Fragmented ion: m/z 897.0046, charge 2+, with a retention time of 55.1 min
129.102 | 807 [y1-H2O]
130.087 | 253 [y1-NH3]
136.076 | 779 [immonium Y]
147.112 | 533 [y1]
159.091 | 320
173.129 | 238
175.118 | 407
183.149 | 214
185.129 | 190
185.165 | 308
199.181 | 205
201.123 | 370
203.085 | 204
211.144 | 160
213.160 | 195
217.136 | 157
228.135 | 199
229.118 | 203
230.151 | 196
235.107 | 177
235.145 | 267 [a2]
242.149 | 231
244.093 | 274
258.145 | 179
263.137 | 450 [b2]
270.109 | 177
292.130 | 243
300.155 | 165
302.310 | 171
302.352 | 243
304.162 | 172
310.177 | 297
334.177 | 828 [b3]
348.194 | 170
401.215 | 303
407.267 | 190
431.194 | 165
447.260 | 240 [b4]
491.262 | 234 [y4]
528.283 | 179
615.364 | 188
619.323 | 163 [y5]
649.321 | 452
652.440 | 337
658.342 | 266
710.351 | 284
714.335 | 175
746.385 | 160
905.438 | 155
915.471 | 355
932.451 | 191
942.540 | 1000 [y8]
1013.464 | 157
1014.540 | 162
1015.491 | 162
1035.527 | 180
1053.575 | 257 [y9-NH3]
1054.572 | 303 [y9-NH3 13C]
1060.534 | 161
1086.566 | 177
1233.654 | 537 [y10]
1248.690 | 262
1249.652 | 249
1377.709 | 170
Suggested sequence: VYALLYQPLLQAC[Carbamidomethyl]LK
Probability correct: 0.99
Next best: n/a
Precursor error: -0.6 ppm
Cleavages seen: 8 of 14
Protein match: N-acetyltransferase domain-containing protein (QR46_1387, A0A132NWY6)
Position in protein: 141-155
Neutral mass: 1791.995 Da

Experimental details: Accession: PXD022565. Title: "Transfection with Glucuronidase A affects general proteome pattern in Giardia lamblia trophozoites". Sample source (organism): Giardia duodenalis assemblage B. Sample details: strain: WBC6; material: trophozoites; genotype: wild type (untransfected); medium: modified TYI-S-33. Enzymatic digestion was performed using trypsin. Data were collected with HCD fragmentation on Q Exactive HF.